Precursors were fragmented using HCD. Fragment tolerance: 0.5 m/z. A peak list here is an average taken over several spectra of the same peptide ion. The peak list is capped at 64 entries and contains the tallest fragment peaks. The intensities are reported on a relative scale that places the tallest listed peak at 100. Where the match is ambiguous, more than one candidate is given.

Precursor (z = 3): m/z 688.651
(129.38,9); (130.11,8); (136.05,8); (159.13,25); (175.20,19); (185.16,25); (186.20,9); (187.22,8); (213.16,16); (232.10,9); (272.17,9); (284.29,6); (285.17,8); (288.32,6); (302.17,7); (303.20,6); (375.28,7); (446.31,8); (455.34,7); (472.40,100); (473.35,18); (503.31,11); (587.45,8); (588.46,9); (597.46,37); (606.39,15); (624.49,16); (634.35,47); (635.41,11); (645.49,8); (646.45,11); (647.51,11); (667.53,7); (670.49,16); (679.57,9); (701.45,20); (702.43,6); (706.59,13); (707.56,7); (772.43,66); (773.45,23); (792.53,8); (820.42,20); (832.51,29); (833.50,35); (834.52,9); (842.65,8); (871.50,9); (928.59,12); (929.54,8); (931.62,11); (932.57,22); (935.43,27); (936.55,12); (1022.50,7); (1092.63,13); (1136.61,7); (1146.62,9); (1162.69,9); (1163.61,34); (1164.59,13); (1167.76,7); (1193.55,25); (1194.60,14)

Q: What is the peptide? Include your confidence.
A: {"RMSAGMWDSNGVANDPSLR": "high, 99%"}

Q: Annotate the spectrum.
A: 175.20 y1+ +R, 472.40 y4+ +PSL, 587.45 y5+ +D, 701.45 y6+ +N, 772.43 y7+ +A, 871.50 y8+ +V, 928.59 y9+ +G, 446.31 b4+, 503.31 b5+ +G, 634.35 b6+ +M, 820.42 b7+ +W, 935.43 b8+ +D, 1022.50 b9+ +S, 1136.61 b10+ +N, 1193.55 b11+ +G, 597.46 b11++, 455.34 y4-NH3+, 588.46 b11-H2O++, 159.13 immonium W, 473.35 y4+ isotope, 635.41 b6+ isotope, 702.43 y6+ isotope, 773.45 y7+ isotope, 929.54 y9+ isotope, 936.55 b8+ isotope, 1194.60 b11+ isotope

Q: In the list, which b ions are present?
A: b4, b5, b6, b7, b8, b9, b10 and b11.

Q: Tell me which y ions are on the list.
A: y1, y4, y5, y6, y7, y8 and y9.

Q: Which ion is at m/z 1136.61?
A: Peak at m/z 1136.61, assigned b10+: the first 10 residues (RMSAGMWDSN), charge 1+.

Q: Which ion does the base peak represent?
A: The m/z 472.40 peak is y4+, meaning the last 4 residues (PSLR), charge 1+.